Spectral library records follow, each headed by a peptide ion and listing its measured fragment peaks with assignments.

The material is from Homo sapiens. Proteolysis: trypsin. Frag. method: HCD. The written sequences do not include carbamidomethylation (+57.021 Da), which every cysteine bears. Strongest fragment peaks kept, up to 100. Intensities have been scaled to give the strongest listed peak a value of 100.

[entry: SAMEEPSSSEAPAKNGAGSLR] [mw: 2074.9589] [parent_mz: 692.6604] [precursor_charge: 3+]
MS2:
* 101.071|1 "int GA-28"
* 102.055|1 "imm E"
* 104.053|29 "imm M"
* 104.060|1
* 127.087|1
* 129.066|1 "int GA"
* 129.102|3
* 131.081|15 "a2"
* 136.075|1
* 137.116|1
* 159.076|10 "b2"
* 175.090|1 "int AM-28"
* 175.120|2 "y1"
* 185.092|2 "int PS"
* 188.073|1
* 203.084|1 "int AM"
* 217.082|1 "int SE"
* 226.119|1
* 231.097|3 "int EE-28"
* 233.094|6 "int ME-28"
* 241.081|2 "int EE-18"
* 245.096|6
* 254.113|1
* 259.092|8 "int EE"
* 261.090|21 "int ME"
* 288.118|3 "int SEA"
* 290.117|8 "b3"
* 297.191|1 "int PAK"
* 341.144|1
* 356.129|1
* 390.132|12 "int MEE"
* 391.128|1
* 399.151|3
* 401.148|1 "b4-18"
* 417.162|1
* 419.158|7 "b4"
* 432.254|1 "y4"
* 452.176|1
* 470.185|1
* 472.205|1
* 473.266|1
* 485.772|6 "y10^2+"
* 488.198|4 "int PSSSE"
* 510.259|6
* 521.292|4 "y11^2+"
* 530.192|1 "b5-18"
* 541.220|1
* 548.201|4 "b5"
* 559.234|5 "int PSSSEA"
* 560.314|3 "y6"
* 563.286|4
* 585.813|1 "y12^2+"
* 627.281|5
* 628.286|6
* 629.275|1
* 629.338|2 "y13^2+"
* 629.830|4
* 634.306|1
* 672.847|5 "y14^2+"
* 674.360|7 "y7"
* 675.349|3
* 694.313|1
* 694.421|7
* 715.319|1
* 716.363|7 "y15^2+"
* 755.877|4 "y16-18^2+"
* 756.379|4 "y16-17^2+"
* 764.384|4
* 764.887|100 "y16^2+"
* 802.445|2 "y8"
* 820.402|10 "y17-18^2+"
* 820.905|12 "y17-17^2+"
* 829.407|17 "y17^2+"
* 829.910|20 "y17^2+ isotope"
* 862.392|1
* 873.482|1 "y9"
* 874.498|1
* 884.918|4 "y18-18^2+"
* 893.929|20 "y18^2+"
* 945.527|1
* 959.443|9 "y19^2+"
* 970.541|28 "y10"
* 990.930|4
* 1041.579|7 "y11"
* 1170.610|3 "y12"
* 1257.664|2 "y13"
* 1431.708|1 "y15"
* 1530.739|1
//
Conf.: 0.99